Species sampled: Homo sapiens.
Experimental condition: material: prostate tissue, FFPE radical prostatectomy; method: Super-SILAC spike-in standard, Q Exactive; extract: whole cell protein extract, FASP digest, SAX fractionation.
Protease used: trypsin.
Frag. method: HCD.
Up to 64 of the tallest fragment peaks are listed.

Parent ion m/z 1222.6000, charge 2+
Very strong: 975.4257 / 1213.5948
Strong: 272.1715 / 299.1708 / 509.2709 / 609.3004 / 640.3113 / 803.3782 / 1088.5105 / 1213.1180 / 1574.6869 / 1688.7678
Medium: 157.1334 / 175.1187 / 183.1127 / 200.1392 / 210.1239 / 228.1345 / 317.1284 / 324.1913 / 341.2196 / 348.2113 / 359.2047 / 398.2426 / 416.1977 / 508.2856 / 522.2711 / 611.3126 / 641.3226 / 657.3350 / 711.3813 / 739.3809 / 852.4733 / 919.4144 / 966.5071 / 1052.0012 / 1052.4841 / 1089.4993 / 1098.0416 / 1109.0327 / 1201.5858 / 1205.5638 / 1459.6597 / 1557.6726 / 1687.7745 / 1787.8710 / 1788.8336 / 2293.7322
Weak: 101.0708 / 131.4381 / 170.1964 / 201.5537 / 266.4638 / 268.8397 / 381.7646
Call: QVLGQMVIDEELLGDGHSYSPR picked at isotope +1
Conf.: 90%
Other contenders: none
Modified residues: none
Explained intensity: 84%
Backbone bonds with an ion: 16 of 21
Protein: Proteasome subunit beta type-4 (PSMB4, P28070)
Observed mass: 2443.185 Da (M+1 peak)
Residues the ladder does not order: Q1-V2, Q5-M6, G14-D15, G16-H17
Peak annotations: 175.12 is y1, 272.17 is y2, 359.20 is y3, 522.27 is y4, 609.30 is y5, 803.38 is y7, 975.43 is y9, 1088.51 is y10, 1201.59 is y11, 1459.66 is y13, 1574.69 is y14, 1687.77 is y15, 1052.00 is y19++, 228.13 is b2, 341.22 is b3, 398.24 is b4, 657.34 is b6, 1557.67 is y14-NH3, 210.12 is b2-H2O, 324.19 is b3-NH3, 508.29 is b5-H2O, 509.27 is b5-NH3, 640.31 is b6-NH3, 739.38 is b7-NH3, 852.47 is b8-NH3, 966.51 is b9-H2O, 101.07 is a1, 200.14 is a2, 1213.12 is precursor-H2O++, 1213.59 is precursor-NH3++, 299.17 is LGQ internal, 317.13 is GQM internal, 416.20 is GQMV internal, 1688.77 is y15 isotope